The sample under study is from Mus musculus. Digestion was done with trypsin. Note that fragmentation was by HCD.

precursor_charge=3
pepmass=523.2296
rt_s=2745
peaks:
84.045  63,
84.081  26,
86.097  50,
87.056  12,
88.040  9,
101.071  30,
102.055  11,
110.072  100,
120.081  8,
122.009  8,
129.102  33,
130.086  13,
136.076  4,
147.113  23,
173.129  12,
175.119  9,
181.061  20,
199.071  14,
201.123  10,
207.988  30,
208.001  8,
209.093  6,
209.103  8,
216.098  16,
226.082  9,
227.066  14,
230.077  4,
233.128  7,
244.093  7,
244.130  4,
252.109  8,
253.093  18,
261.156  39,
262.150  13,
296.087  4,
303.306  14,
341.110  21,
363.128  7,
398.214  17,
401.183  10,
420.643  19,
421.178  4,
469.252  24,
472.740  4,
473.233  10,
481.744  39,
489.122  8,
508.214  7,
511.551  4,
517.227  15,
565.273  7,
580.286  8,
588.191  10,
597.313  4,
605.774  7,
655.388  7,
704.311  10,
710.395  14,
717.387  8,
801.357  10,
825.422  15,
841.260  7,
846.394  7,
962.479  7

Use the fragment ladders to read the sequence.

The precursor appears at m/z 523.2296 with charge 3+; its neutral mass is 1566.667 Da.

y ions in order from the C-terminus, measured from water plus a proton (19.018):
y1 147.113: +128.095 = K
y2 261.156: +114.043 = N
y3 398.214: +137.058 = H
y4 469.252: +71.038 = A
y5 597.313: +128.061 = Q
y6 710.395: +113.082 = L/I
y7 825.422: +115.027 = D
y8 962.479: +137.057 = H
Difference between MH+ and the last y ion: 605.20 = a gap of unknown composition

These singly charged ions give only part of the sequence: <605.20>HDLQAHNK. L = Leu or Ile.

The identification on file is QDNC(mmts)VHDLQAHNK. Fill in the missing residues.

605.20 = QDNC(mmts)V (calculated 605.194)
Whole peptide: calculated 1566.667 Da, measured 1566.667.

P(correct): 99%
Peak assignments:
84.045: imm. Q-NH3
84.081: imm. K-NH3
86.097: imm. L/I
87.056: imm. N
88.040: imm. D
101.071: a1
110.072: imm. H
129.102: y1-H2O
130.086: y1-NH3
147.113: y1
209.103: internal AH
216.098: a2
226.082: b2-H2O
227.066: b2-NH3
230.077: internal DN
244.093: b2
244.130: y2-NH3
252.109: internal HN
253.093: internal HD
261.156: y2
341.110: b3-NH3
363.128: b6-H2O^2+
398.214: y3
420.643: b7-H2O^2+
469.252: y4
472.740: y8-H2O^2+
473.233: y8-NH3^2+
481.744: y8^2+
489.122: b4-H2O
517.227: precursor-H2O^3+
580.286: y5-NH3
588.191: b5-H2O
597.313: y5
605.774: y10^2+
710.395: y6
825.422: y7
841.260: b7-NH3
962.479: y8